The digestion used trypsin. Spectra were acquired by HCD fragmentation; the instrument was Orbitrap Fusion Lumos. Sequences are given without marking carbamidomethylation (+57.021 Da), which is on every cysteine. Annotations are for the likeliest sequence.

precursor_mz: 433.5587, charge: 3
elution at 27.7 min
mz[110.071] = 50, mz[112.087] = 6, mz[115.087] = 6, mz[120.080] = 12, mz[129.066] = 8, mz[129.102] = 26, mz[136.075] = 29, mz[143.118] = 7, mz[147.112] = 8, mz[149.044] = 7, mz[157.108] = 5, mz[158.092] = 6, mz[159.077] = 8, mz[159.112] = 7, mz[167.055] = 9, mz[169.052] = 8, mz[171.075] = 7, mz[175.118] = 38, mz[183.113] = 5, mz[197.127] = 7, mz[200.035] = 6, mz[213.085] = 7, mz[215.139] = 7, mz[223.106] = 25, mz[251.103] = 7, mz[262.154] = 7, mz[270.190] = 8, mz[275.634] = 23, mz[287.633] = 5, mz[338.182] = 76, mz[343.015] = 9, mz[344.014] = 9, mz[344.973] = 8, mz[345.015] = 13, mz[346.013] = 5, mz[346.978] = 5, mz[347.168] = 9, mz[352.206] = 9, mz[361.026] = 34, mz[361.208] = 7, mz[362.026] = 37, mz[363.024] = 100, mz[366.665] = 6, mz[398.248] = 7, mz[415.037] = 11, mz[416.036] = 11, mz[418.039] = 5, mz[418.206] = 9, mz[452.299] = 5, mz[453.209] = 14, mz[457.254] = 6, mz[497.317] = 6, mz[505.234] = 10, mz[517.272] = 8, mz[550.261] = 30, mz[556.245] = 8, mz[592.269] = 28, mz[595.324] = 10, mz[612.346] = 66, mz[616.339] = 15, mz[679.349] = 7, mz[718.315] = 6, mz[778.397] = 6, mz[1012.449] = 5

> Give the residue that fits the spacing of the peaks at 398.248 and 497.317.
gap=99.069; residue=valine (V); residue mass=99.068

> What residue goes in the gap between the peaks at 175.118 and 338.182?
Taking the difference yields 163.064, in agreement with tyrosine (Y), residue mass 163.063.

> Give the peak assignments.
175.118: y1 +R, 338.182: y2 +Y, 453.209: y3 +D, 550.261: y4 +P, 275.634: y4^2, 270.190: b2 +RL, 398.248: b3 +Q, 497.317: b4 +V, 612.346: b5 +D, 157.108: y1-H2O, 158.092: y1-NH3, 1012.449: y8-NH3, 595.324: b5-NH3, 110.071: immonium H, 112.087: immonium R-NH3, 136.075: immonium Y

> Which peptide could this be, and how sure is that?
RLQVDHPDYR (prob. 0.99)